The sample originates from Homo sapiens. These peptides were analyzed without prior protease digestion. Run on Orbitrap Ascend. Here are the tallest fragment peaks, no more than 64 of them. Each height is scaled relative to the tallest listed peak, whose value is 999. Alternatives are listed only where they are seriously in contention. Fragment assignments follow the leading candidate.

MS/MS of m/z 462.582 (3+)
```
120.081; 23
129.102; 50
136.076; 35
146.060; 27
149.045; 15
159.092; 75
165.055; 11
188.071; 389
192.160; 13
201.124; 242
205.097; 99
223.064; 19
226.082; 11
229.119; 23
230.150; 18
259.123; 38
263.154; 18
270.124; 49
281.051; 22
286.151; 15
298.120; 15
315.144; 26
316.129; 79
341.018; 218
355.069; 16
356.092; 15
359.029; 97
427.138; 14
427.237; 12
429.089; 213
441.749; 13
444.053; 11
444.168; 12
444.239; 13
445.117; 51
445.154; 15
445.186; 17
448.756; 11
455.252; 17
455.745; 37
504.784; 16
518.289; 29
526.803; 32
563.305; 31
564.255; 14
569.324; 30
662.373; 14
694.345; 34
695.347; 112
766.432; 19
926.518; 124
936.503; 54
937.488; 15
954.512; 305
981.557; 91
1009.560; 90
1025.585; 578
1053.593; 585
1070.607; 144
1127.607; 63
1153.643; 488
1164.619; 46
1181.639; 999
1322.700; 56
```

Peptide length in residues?
It contains 11 residues.

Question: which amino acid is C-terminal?
The residue is tryptophan (W).

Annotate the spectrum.
205.097 = y1 +W; 286.151 = b2 +RE; 766.432 = b6; 427.237 = b7^2 +S; 954.512 = b8 +T; 1181.639 = b10 +VQ; 315.144 = y2-H2O; 316.129 = y2-NH3; 936.503 = b8-H2O; 937.488 = b8-NH3; 518.289 = b9-H2O^2; 1164.619 = b10-NH3; 926.518 = a8; 1153.643 = a10; 159.092 = imm. W

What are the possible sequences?
REIRPNSTVQW (firm)

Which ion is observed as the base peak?
The peak at m/z 1181.639 is the ion b10, which here means the first 10 residues (REIRPNSTVQ), charge 1+.